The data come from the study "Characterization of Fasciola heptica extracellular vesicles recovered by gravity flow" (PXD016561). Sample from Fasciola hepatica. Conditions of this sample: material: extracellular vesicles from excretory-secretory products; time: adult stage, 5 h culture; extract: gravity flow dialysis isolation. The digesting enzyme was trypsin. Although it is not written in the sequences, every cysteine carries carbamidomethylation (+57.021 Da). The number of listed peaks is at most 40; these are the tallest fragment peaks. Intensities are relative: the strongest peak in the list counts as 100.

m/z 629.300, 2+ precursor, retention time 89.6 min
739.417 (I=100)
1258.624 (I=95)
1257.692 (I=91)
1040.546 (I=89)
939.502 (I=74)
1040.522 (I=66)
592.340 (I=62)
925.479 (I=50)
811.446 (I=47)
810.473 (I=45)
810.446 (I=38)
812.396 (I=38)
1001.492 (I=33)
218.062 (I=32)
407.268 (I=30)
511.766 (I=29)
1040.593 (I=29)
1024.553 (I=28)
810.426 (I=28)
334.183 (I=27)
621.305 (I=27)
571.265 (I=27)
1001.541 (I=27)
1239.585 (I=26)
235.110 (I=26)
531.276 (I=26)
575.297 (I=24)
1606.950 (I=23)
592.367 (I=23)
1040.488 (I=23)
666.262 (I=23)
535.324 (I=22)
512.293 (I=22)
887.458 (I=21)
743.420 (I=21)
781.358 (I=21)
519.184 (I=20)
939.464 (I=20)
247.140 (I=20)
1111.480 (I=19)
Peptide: GCTEAFGQFLK
Assignment confidence: 99%
Close rivals: none close
Mods: only the fixed ones
Explained intensity: 36%
Bond coverage: 8 of 10
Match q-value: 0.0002
Source protein: Tetraspanin (D915_002394, A0A4E0RCS1)
Location: 176-186
Organism: Fasciola hepatica
Measured neutral mass: 1256.585 Da
Residues whose order the peaks leave open: G1-C2, F9-L10
Explained peaks: b2 = 218.06, y3 = 407.27, y9-18^2 = 511.77, b5 = 519.18, y4 = 535.32, y5 = 592.34, b6 = 666.26, y6 = 739.42, y7 = 810.45, y8 = 939.50, y9 = 1040.55, b10 = 1111.48